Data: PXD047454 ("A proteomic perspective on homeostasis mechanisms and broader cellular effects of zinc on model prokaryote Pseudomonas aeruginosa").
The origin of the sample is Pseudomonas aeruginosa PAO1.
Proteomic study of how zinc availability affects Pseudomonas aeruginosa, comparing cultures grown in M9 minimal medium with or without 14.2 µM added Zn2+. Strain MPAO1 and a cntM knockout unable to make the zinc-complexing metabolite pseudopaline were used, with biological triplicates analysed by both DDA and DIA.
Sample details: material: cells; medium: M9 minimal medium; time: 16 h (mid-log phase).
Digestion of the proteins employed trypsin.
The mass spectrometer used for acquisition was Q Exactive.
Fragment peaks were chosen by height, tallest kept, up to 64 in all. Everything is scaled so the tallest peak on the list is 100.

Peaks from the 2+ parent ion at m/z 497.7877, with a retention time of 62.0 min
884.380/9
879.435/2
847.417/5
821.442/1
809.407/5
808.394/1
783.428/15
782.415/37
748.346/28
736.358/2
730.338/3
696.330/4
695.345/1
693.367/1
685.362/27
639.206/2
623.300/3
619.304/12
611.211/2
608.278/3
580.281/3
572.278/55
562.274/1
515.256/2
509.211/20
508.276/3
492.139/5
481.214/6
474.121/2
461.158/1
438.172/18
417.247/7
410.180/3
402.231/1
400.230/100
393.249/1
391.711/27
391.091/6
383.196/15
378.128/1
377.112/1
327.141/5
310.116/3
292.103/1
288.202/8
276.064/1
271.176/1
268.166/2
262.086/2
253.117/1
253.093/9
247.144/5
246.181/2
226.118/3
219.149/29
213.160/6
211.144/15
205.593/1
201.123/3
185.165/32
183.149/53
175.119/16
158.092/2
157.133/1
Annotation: 158.09 = y_1-NH3, 175.12 = y_1, 183.15 = internal-IP-CO, 185.17 = a_2, 211.14 = internal-IP, 213.16 = b_2, 226.12 = internal-PQ, 268.17 = internal-PIG, 383.20 = y_7-NH3 2+, 391.71 = y_7 2+, 400.23 = y_3, 515.26 = y_4, 572.28 = y_5, 685.36 = y_6, 782.42 = y_7
Matches:
1. VIPIGDPQR: 99%
Elemental formula: C44H75N13O13
Calculated monoisotopic mass: 993.5607 Da
Mass error: +0.1 ppm
Explained intensity: 61%
Bond coverage: 6 of 8
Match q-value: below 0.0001
Source protein: Signal peptidase I (lepB, Q9I5G7)
Protein positions: 119-127
Species: Pseudomonas aeruginosa
Order not fixed by the main ion series: V1-I2, P7-Q8
Likely interfering peptide: HDGQAVTC[Carbamidomethyl]DDFVK, 3+, precursor 497.89. Ions: 246.18 = y_2, 253.09 = b_2, 310.12 = b_3, 393.25 = y_3, 438.17 = b_4, 508.28 = y_4, 509.21 = b_5, 608.28 = b_6, 623.30 = y_5, 884.38 = y_7